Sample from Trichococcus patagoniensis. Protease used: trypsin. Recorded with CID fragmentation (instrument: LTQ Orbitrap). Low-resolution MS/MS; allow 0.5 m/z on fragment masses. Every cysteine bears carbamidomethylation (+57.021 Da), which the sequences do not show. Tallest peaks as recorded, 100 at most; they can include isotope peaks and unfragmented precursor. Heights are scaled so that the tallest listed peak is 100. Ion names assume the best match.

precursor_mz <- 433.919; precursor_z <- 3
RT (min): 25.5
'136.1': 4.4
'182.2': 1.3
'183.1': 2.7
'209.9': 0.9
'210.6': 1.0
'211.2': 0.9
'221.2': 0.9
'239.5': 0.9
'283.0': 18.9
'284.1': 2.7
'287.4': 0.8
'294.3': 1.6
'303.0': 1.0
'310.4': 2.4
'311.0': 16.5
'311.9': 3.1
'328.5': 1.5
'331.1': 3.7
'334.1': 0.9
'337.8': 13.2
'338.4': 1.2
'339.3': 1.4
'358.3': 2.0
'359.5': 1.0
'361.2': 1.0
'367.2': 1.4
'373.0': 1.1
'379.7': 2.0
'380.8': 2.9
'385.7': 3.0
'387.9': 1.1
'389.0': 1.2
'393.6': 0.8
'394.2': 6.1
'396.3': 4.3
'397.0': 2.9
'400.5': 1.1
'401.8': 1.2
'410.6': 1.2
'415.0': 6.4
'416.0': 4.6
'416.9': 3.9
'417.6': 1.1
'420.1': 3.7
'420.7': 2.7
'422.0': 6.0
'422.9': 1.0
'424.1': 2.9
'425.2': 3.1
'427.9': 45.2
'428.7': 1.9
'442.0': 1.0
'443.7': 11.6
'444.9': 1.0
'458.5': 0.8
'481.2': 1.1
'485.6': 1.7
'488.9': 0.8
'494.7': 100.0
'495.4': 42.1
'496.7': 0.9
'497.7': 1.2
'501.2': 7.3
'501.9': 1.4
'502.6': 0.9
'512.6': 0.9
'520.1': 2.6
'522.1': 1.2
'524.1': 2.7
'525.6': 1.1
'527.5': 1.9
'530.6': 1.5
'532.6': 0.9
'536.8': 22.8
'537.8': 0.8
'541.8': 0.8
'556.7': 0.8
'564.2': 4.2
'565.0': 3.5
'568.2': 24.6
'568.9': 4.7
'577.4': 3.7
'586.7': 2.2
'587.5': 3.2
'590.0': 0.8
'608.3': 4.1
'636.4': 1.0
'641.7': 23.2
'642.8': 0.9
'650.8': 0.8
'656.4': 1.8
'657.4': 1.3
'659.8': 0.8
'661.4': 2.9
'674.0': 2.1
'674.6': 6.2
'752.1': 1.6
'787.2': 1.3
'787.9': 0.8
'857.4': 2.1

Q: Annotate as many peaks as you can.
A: 587.5 y5, 337.8 y6++ +S, 394.2 y7++ +I, 443.7 y8++ +V, 501.2 y9++ +D, 536.8 y10++ +A, 495.4 b5-H2O, 608.3 b6-H2O, 568.2 b11-H2O++, 427.9 parent-H2O+++

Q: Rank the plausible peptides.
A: QVADVISGLNRK
Probability: 0.99

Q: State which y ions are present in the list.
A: y5, y6, y7, y8, y9 and y10.

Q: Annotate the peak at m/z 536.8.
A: Peak at m/z 536.8, assigned y10++: the last 10 residues (ADVISGLNRK), charge 2+.

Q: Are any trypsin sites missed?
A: 1 missed: after R11.